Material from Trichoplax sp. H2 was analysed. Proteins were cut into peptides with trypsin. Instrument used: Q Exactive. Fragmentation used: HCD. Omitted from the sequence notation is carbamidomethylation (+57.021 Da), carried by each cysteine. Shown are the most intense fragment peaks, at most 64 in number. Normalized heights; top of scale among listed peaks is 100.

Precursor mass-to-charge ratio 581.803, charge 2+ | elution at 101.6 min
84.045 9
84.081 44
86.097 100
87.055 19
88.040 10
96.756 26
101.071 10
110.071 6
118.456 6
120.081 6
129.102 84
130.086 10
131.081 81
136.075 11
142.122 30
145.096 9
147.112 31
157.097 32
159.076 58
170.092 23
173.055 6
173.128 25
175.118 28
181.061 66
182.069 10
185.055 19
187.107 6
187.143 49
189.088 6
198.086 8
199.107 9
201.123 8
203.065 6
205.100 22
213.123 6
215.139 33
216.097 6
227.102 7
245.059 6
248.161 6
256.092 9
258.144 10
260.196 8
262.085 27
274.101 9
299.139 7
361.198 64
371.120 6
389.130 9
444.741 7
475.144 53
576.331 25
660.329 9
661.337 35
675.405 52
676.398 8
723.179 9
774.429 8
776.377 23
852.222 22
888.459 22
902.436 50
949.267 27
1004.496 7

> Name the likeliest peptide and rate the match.
SADDVVTINTK (prob. 0.99)

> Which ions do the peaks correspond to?
y1 at 147.112 | y2 at 248.161 | y5 at 576.331 | y6 at 675.405 | b2 at 159.076 | b3 at 274.101 | b4 at 389.130 | y1-H2O at 129.102 | y1-NH3 at 130.086 | b3-H2O at 256.092 | b4-H2O at 371.120 | a2 at 131.081 | imm K-NH3 at 84.081 | imm L/I at 86.097 | imm N at 87.055 | imm D at 88.040

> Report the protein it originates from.
Replication protein A subunit (TRIADDRAFT_50671, B3S571, Trichoplax adhaerens), residues 266 to 276.